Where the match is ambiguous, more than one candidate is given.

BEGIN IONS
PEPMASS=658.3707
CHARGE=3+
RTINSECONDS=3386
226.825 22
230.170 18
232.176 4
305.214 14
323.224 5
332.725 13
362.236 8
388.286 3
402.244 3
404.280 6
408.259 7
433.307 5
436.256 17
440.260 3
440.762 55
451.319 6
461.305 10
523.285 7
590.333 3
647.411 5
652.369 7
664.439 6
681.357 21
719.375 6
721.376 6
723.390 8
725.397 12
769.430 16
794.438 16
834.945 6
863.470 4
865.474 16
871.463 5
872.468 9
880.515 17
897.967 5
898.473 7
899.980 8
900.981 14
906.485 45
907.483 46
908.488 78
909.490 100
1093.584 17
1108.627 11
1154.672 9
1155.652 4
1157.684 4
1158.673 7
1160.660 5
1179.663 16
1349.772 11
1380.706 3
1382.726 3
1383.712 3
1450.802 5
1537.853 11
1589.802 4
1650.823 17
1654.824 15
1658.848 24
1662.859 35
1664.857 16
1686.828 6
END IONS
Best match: [+304.2071]-MSTGLALDSEGK[+304.2071]R
Confidence in the match: 99%
Other possibilities: n/a
Modified residues: a TMTpro tag on the N-terminus and a TMTpro tag on K12
Elemental formula: C71[13C]14H147N19[15N]4O27S
Bonds covered: 9 of 12
Measured neutral mass: 1972.090 Da
Ions assigned: 305.214 = tag ion; 332.725 = y_3++; 408.259 = a_1; 436.256 = b_1; 440.762 = y_5++; 523.285 = b_2; 590.333 = y_8++; 647.411 = y_3-NH3; 652.369 = precursor-H2O+++; 664.439 = y_3; 681.357 = b_4; 769.430 = y_12++; 794.438 = b_5; 865.474 = b_6; 880.515 = y_5; 899.980 = b_12++; 1093.584 = b_8; 1108.627 = y_7; 1179.663 = y_8; 1349.772 = y_10; 1450.802 = y_11; 1537.853 = y_12

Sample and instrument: Digest: trypsin. Spectra were acquired on Orbitrap Fusion Lumos.